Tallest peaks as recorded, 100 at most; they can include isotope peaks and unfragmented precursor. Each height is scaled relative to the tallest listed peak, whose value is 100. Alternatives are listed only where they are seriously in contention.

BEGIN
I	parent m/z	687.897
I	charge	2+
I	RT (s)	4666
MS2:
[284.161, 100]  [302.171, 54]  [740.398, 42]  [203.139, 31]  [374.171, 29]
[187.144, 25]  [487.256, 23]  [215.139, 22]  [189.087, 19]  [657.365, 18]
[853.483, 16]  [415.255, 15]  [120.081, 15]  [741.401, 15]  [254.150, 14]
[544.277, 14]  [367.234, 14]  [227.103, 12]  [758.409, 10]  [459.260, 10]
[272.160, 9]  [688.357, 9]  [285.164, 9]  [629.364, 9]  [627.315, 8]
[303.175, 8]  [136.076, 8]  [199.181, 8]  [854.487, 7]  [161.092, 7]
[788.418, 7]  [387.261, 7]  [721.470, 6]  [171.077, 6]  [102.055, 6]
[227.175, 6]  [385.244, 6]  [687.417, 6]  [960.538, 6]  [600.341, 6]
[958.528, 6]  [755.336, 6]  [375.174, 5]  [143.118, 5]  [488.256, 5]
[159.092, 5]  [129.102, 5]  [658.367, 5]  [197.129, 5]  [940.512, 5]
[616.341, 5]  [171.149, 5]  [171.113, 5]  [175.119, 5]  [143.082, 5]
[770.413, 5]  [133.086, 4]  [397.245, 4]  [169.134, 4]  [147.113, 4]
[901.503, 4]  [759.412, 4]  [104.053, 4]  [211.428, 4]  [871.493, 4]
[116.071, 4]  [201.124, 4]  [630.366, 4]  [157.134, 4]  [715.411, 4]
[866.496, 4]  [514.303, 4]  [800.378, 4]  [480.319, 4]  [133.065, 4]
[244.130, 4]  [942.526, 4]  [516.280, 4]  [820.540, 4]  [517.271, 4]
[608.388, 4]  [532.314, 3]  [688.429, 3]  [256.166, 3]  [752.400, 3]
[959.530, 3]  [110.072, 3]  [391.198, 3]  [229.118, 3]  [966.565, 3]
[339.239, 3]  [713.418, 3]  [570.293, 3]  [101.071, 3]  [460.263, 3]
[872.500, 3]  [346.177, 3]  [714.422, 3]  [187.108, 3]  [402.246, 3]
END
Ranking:
- STILPEFIGLTIA 0.99
Formula: C65H107N13O19
Theoretical neutral mass: 1373.7806 Da
Matched intensity: 51%
Cleavages seen: 7 of 12
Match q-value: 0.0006
Species: Cupriavidus necator
Precursor neutral mass: 1373.779 Da
Residues whose order the peaks leave open: S1-T2, P5-F7, L10-T11, I12-A13
Labelled peaks: 203.139 = y2+, 960.538 = y9+, 189.087 = b2+, 302.171 = b3+, 415.255 = b4+, 788.418 = b7+, 901.503 = b8+, 958.528 = b9+, 942.526 = y9-H2O+, 171.077 = b2-H2O+, 284.161 = b3-H2O+, 397.245 = b4-H2O+, 770.413 = b7-H2O+, 940.512 = b9-H2O+, 161.092 = a2+, 387.261 = a4+, 254.150 = int. GLT-H2O, 272.160 = int. GLT, 374.171 = int. PEF, 385.244 = int. IGLT, 487.256 = int. LPEF, 544.277 = int. PEFIG, 657.365 = int. PEFIGL, 102.055 = imm E, 120.081 = imm F, 285.164 = b3-H2O+ M+1, 303.175 = b3+ M+1, 375.174 = int. PEF M+1, 488.256 = int. LPEF M+1, 658.367 = int. PEFIGL M+1, 959.530 = b9+ M+1

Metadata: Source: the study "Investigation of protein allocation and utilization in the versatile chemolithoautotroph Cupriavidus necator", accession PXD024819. Origin (species): Cupriavidus necator H16. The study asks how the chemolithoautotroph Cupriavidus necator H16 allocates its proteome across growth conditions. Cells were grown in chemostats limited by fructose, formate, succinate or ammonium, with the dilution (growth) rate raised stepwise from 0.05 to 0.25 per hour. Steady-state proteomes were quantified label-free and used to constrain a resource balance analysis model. Sample details: strain: H16 (DSM 428); genome: GCA_000009285.2; material: whole cells; setting: chemostat steady state; medium: minimal medium, ammonium limitation (fructose carbon source); dilution rate: 0.20 per hour. Digested with trypsin. Which instrument and fragmentation? Q Exactive HF and HCD.